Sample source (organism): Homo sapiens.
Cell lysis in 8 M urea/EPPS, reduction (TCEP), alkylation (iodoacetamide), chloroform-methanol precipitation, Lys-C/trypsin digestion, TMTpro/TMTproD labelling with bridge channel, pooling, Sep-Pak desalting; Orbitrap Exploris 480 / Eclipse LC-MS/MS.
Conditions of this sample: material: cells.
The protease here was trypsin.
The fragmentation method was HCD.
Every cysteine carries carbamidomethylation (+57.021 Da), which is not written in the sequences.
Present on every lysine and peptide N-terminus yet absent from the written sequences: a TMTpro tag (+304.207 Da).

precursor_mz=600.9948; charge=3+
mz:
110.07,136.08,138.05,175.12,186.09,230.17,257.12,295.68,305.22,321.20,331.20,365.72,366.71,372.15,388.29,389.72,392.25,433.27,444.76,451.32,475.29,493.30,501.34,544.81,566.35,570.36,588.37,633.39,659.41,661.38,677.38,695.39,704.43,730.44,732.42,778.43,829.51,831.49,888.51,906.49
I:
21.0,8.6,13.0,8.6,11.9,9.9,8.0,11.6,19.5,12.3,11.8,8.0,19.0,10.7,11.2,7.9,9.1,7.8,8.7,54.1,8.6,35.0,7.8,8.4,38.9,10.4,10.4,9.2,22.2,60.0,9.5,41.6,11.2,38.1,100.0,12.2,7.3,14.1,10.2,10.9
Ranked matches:
  STPAAVGAM[Oxidation]EDK (confidence 99%)
PTMs: oxidation on M9; Elemental formula: C64[13C]14H131N15[15N]4O26S; Share of listed intensity explained: 60%; Bond coverage: 9 of 11; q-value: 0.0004; Source protein: Testin (TES, Q9UGI8); Precursor neutral mass: 1799.963 Da; Residues the ladder does not order: P3-A4, A8-M9
Annotated peaks: intact tag = 305.22; b1 = 392.25; y1 = 451.32; b2-H2O = 475.29; b2 = 493.30; y2 = 566.35; a4 = 633.39; b4 = 661.38; y3-H2O = 677.38; y3 = 695.39; a5 = 704.43; b5 = 732.42; y4-CH4SO = 778.43; b6 = 831.49; b7 = 888.51; y6-CH4SO = 906.49